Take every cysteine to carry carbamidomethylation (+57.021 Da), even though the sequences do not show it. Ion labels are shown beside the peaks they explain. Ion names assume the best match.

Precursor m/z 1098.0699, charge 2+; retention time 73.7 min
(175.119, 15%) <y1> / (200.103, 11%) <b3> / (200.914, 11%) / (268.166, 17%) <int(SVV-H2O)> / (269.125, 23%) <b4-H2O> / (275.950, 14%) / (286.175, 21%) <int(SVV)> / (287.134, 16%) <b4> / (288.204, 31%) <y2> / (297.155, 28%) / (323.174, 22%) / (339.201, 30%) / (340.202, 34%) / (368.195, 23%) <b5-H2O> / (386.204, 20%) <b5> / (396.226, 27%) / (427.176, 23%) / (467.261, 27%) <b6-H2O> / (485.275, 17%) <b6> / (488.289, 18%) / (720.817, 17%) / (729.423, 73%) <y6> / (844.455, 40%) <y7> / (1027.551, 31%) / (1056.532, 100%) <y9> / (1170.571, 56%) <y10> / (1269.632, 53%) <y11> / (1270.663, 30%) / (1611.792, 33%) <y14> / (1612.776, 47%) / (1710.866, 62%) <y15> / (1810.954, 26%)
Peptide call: AGASVVVNDLVNPDDVVNEIR
ID confidence: almost certain
Also possible: none in contention
Chemical formula: C93H155N27O34
Monoisotopic mass: 2194.1230 Da
Mass error: +1.0 ppm
Intensity explained: 64%
Source protein: Peroxisomal hydratase-dehydrogenase-epimerase (MMYC01_203562, A0A175W9U5)

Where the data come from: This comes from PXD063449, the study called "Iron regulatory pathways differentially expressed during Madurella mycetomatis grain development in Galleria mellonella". Sampled organism(s): Madurella mycetomatis. Sample details: strain: MM55; material: mycelia; treatment: iron limitation; time: 7 days; medium: iron-deplete yeast nitrogen base with glucose and glutamine, pH 6.5; extract: SDS lysate, FASP tryptic digest. The proteins underwent trypsin digestion. Mass spectrometer: Q Exactive. Fragmentation method: HCD.